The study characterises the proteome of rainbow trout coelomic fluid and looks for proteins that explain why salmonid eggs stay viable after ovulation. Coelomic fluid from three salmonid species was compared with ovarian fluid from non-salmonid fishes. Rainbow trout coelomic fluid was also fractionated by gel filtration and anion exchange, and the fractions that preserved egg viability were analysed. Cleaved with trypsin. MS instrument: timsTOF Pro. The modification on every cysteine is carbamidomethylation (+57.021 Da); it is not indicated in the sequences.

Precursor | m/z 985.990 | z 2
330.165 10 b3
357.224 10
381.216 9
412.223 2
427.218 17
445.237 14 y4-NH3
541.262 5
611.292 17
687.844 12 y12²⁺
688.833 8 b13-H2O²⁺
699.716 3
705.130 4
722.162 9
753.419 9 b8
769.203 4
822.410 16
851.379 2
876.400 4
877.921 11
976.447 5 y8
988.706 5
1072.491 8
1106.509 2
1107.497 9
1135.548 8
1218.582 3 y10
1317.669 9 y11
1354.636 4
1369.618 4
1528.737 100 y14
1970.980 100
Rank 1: TVELPGGVLEDHFDTSVR
Posterior probability: 90%
Modifications: none
Elemental formula: C86H135N23O30
Calculated monoisotopic mass: 1969.9745 Da
Bonds covered: 6 of 17
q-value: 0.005
Observed mass: 1969.965 Da
Stretches of unproven order: T1-E3, P5-G6, L9-E10, D11-R18